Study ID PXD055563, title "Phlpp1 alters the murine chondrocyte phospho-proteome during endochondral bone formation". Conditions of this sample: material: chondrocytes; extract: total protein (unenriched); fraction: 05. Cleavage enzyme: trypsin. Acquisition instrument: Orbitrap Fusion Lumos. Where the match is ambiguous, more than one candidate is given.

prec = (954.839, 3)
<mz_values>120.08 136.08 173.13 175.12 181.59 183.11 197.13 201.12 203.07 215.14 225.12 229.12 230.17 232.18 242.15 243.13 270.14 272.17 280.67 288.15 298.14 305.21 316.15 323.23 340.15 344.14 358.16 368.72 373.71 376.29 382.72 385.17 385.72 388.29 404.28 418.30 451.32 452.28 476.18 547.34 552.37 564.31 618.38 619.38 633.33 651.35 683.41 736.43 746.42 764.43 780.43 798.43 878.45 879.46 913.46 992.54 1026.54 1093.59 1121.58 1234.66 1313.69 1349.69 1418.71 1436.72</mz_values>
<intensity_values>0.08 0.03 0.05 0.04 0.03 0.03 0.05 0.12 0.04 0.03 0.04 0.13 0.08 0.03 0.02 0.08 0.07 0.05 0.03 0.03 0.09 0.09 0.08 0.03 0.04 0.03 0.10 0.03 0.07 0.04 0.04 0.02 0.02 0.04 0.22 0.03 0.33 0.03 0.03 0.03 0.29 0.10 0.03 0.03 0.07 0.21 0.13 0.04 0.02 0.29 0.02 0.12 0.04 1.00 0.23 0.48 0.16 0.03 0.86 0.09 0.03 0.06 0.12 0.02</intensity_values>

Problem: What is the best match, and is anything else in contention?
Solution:
  (+304.21)-VC(+57.02)SIDLEIDSLSSLLDDMTK(+304.21) (prob. 99%)

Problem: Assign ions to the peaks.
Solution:
- internal SI-CO, 173.13
- internal SI-H2O, 183.11
- internal SI, 201.12
- internal DS, 203.07
- internal LE-CO, 215.14
- internal LE-H2O, 225.12
- internal ID, 229.12
- internal LE, 243.13
- internal SLS-H2O, 270.14
- internal SLS, 288.15
- internal SID-H2O, 298.14
- tag ion, 305.21
- internal SID, 316.15
- internal DLE-H2O, 340.15
- internal LDD, 344.14
- internal DLE, 358.16
- a1, 376.29
- b1, 404.28
- y1, 451.32
- internal C(+57.02)SID, 476.18
- y2, 552.37
- b2, 564.31
- b3-H2O, 633.33
- b3, 651.35
- y3, 683.41
- a4, 736.43
- b4-H2O, 746.42
- b4, 764.43
- y4-H2O, 780.43
- y4, 798.43
- b5, 879.46
- y5, 913.46
- b6, 992.54
- y6, 1026.54
- a7, 1093.59
- b7, 1121.58
- b8, 1234.66
- y9, 1313.69
- b9, 1349.69
- b10-H2O, 1418.71
- b10, 1436.72

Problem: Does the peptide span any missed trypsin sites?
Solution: It has none.

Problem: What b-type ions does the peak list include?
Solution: b1, b2, b3, b4, b5, b6, b7, b8, b9 and b10.

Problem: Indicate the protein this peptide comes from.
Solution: Zyxin (Zyx, Q62523), residues 142 to 161.